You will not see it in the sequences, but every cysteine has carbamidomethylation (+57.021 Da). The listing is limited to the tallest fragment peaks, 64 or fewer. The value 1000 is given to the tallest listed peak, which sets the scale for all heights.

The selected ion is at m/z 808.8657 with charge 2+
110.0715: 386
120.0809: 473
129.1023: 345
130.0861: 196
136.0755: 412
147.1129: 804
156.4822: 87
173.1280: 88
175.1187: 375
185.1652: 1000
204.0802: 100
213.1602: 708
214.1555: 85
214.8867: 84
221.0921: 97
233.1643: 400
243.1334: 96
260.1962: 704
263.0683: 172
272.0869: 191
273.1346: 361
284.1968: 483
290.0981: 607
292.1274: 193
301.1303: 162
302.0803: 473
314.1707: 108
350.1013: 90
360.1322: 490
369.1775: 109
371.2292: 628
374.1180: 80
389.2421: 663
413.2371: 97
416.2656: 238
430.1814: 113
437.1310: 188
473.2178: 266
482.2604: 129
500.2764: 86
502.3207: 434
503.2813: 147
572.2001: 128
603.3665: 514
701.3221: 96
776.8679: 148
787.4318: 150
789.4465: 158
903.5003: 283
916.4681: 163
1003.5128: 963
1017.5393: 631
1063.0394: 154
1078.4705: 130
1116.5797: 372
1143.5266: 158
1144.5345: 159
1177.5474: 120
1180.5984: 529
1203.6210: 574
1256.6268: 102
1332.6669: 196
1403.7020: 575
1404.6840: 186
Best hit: SSDM[Oxidation]YNNWTIELK (confidence 99%)
Chemical formula: C70H105N17O25S | Error: -1.2 ppm | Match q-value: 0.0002 | Measured neutral mass: 1615.717 Da
Fragment matches:
mz,ion
147.11,y1
260.20,y2
389.24,y3
1017.54,y8
371.23,y3-H2O
290.10,b3
1180.60,y9
603.37,y5
502.32,y4
136.08,Imm-Y
129.10,y1-H2O
903.50,y7
130.09,y1-NH3
272.09,b3-H2O
437.13,b4
789.45,y6
776.87,prec-CH4SO^2
350.10,internal SDM[Oxidation]
500.28,y8-H2O^2

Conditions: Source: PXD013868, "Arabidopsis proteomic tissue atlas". The sample was sourced from Arabidopsis thaliana. Experimental condition: strain: Columbia-0; genotype: wild type. Proteins were cut into peptides with trypsin. The peptide ions were fragmented by HCD; the mass spectrometer was Q Exactive HF.